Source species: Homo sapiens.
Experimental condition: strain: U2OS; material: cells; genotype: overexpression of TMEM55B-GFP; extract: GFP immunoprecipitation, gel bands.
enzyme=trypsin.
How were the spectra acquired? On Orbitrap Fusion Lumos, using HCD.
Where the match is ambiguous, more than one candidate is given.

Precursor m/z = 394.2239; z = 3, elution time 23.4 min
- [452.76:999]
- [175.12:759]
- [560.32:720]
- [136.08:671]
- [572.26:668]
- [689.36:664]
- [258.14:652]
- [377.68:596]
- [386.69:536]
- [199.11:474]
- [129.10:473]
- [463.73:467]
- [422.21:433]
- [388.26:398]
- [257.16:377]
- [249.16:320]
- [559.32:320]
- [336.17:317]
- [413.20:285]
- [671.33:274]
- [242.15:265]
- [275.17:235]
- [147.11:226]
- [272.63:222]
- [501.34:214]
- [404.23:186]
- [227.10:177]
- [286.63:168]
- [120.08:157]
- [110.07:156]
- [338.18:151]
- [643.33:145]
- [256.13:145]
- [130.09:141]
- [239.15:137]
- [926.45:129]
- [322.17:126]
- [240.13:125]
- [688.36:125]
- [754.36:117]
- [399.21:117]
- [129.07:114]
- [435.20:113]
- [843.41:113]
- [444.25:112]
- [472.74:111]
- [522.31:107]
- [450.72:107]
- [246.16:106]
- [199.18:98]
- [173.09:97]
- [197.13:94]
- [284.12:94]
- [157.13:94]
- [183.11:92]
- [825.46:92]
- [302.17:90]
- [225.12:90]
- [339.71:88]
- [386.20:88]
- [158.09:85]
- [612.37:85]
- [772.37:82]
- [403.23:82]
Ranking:
#1 YLPERPHLR, probability 99%
Elemental formula: C54H85N17O13
Monoisotopic mass: 1179.6513 Da
Explained intensity: 22%
Bonds covered: 5 of 8
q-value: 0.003
Protein: E3 ubiquitin-protein ligase RNF217 (RNF217, Q8TC41)
Location: 478-486
Neutral mass: 1179.650 Da
Annotated peaks:
m/z 110.07: immonium H
m/z 136.08: immonium Y
m/z 158.09: y1-NH3
m/z 175.12: y1
m/z 249.16: a2
m/z 302.17: y7(3+)
m/z 339.71: y5(2+)
m/z 404.23: y6(2+)
m/z 444.25: y7-NH3(2+)
m/z 452.76: y7(2+)
m/z 522.31: y4